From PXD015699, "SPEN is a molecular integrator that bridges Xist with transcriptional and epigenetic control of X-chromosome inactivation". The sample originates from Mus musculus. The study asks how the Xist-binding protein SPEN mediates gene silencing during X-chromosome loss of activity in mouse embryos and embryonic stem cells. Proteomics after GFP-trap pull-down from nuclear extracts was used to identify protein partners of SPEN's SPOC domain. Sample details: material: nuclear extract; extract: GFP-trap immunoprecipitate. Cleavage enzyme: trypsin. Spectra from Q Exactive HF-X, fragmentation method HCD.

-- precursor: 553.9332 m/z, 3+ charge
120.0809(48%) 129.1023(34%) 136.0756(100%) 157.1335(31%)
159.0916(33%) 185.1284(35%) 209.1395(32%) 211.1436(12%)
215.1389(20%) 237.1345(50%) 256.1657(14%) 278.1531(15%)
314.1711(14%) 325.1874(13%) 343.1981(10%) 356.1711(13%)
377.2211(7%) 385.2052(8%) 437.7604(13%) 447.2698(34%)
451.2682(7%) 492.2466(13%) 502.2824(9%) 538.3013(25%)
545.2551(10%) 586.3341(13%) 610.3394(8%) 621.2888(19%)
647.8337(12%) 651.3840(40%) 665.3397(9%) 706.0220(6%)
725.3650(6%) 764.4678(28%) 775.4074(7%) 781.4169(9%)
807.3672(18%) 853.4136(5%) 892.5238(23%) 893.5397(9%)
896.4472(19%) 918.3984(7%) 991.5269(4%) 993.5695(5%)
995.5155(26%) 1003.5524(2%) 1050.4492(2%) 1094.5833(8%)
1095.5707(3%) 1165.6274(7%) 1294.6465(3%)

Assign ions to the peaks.
y2 (278.1531), y3 (377.2211), y4 (492.2466), y5 (621.2888), y6 (807.3672), y8 (1050.4492), b2 (237.1345), b4 (447.2698), b5 (610.3394), b6 (725.3650), b7 (853.4136), y1-H2O (129.1023), y7-NH3 (918.3984), a2 (209.1395), Imm-Y (136.0756), Imm-W (159.0916)

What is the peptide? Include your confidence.
HVPLYDQWEDVMK
Probability: 99%
Lower-ranked matches: none close

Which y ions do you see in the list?
y2, y3, y4, y5, y6 and y8.